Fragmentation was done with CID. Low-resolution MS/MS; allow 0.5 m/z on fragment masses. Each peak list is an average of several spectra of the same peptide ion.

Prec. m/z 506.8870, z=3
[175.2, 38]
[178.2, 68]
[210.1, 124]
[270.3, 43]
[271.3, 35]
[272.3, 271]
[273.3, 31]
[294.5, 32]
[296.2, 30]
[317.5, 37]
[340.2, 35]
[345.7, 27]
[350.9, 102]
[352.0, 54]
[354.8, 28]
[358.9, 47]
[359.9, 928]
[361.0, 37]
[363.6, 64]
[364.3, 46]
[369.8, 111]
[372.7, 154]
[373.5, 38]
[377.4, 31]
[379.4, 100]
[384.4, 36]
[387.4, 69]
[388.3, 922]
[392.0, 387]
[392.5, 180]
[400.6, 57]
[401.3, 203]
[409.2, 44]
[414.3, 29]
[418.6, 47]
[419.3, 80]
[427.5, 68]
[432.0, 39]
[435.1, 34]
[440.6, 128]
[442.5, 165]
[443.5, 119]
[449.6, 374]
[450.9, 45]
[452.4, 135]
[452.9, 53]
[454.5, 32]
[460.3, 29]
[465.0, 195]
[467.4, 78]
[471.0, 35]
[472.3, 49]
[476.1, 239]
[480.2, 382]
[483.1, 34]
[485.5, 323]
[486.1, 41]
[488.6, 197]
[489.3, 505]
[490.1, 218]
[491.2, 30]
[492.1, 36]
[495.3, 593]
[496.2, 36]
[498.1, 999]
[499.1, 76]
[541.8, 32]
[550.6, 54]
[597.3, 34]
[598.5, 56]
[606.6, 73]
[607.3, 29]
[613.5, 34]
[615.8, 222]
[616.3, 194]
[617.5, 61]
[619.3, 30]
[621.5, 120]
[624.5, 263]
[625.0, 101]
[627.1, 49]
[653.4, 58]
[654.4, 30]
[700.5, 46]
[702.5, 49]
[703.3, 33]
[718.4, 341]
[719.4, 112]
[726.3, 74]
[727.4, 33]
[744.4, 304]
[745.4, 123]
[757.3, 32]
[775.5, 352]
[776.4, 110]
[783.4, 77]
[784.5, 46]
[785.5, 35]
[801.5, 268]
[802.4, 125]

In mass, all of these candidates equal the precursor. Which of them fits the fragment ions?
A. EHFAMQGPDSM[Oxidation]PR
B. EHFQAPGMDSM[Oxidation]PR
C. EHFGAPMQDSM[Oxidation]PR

It's A: EHFAMQGPDSM[Oxidation]PR.

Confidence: confident
Annotated peaks: 175.2 = y1, 272.3 = y2, 419.3 = y3, 621.5 = y5, 718.4 = y6, 359.9 = y6++, 775.5 = y7, 388.3 = y7++, 452.4 = y8++, 414.3 = b3, 485.5 = b4, 616.3 = b5, 744.4 = b6, 372.7 = b6++, 801.5 = b7, 449.6 = b8++, 624.5 = b11++, 379.4 = y7-H2O++, 392.5 = b7-H2O++, 401.3 = b7++ or y3-H2O, 719.4 = y6 isotope, 745.4 = b6 isotope, 776.4 = y7 isotope, 802.4 = b7 isotope